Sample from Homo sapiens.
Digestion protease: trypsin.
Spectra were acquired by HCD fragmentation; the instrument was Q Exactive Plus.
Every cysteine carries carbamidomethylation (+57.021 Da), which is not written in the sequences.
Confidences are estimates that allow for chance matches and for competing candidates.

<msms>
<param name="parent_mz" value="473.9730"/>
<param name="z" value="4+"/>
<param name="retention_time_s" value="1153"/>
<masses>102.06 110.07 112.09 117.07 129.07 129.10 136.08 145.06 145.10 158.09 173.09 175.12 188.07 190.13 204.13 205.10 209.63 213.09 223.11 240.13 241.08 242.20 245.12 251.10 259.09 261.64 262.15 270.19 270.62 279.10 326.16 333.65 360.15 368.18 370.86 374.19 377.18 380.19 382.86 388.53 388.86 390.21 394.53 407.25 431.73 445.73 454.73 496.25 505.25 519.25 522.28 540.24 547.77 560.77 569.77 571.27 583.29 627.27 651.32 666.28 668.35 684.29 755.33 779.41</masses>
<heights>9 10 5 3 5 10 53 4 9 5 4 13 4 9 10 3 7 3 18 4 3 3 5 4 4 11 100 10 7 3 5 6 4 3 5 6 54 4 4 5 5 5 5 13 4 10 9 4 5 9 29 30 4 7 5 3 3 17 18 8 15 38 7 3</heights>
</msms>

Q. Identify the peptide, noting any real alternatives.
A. RLHDEKEETAGSYDSR (prob. 99%)

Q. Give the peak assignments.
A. imm. E at 102.06, imm. H at 110.07, imm. R-NH3 at 112.09, internal GS-CO at 117.07, internal AG at 129.07, imm. Y at 136.08, internal GS at 145.06, internal TA-CO at 145.10, y1-NH3 at 158.09, internal TA at 173.09, y1 at 175.12, b3²⁺ at 204.13, internal SY-CO at 223.11, internal EE-H2O at 241.08, a2 at 242.20, y2-NH3 at 245.12, internal SY at 251.10, internal EE at 259.09, b4²⁺ at 261.64, y2 at 262.15, b2 at 270.19, y4²⁺ at 270.62, internal YD at 279.10, b5²⁺ at 326.16, y6-H2O²⁺ at 333.65, y3-NH3 at 360.15, y3 at 377.18, b9³⁺ at 380.19, b6²⁺ at 390.21, b3 at 407.25, b7-H2O²⁺ at 445.73, b7²⁺ at 454.73, b4-NH3 at 505.25, b8²⁺ at 519.25, b4 at 522.28, y4 at 540.24, b9-H2O²⁺ at 560.77, y5 at 627.27, b5 at 651.32, y6-H2O at 666.28, y6 at 684.29, y7 at 755.33, b6 at 779.41

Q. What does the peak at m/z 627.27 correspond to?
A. The identity of the m/z 627.27 peak is y5: the last 5 residues (SYDSR), charge 1+.

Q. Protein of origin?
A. Protein diaphanous homolog 1 (DIAPH1, O60610), residues 197 to 212.